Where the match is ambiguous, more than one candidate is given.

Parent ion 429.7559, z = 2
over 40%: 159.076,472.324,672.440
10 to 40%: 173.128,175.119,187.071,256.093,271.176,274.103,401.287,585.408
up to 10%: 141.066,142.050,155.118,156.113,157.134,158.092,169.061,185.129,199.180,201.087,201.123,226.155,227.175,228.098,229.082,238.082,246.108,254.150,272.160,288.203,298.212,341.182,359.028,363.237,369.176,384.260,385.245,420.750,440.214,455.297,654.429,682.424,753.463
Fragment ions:
  175.119 y1 +R
  288.203 y2 +I
  401.287 y3 +I
  472.324 y4 +A
  585.408 y5 +I
  672.440 y6 +S
  187.071 b2 +DA
  274.103 b3 +S
  158.092 y1-NH3
  271.176 y2-NH3
  384.260 y3-NH3
  455.297 y4-NH3
  654.429 y6-H2O
  363.237 y7-H2O++
  169.061 b2-H2O
  256.093 b3-H2O
  369.176 b4-H2O
  440.214 b5-H2O
  159.076 a2
  246.108 a3
  420.750 precursor-H2O++
  157.134 IA-CO internal
  173.128 SI-CO internal
  185.129 IA internal
  199.180 II-CO internal
  201.123 SI internal
  227.175 II internal
  254.150 ASI-H2O internal
  272.160 ASI internal
  298.212 IAI internal
  385.245 SIAI internal
Top candidate: DASIAIIR (prob. 99%)
Modified residues: none
Formula: C37H67N11O12
Monoisotopic mass: 857.4971 Da
Intensity explained: 93%
Bonds covered: 6 of 7
Neutral mass: 857.497 Da
Order not shown by the fragments: D1-A2

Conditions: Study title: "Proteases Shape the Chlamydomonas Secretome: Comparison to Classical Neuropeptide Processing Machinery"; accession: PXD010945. Sample from Chlamydomonas reinhardtii. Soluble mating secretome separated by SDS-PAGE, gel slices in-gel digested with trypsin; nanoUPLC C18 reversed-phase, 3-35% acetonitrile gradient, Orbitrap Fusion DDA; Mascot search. The sample: material: soluble secretome of mating gametes; extract: SDS-PAGE gel slice, tryptic digest. The enzyme used for digestion was trypsin. The peptides were measured on Orbitrap Fusion.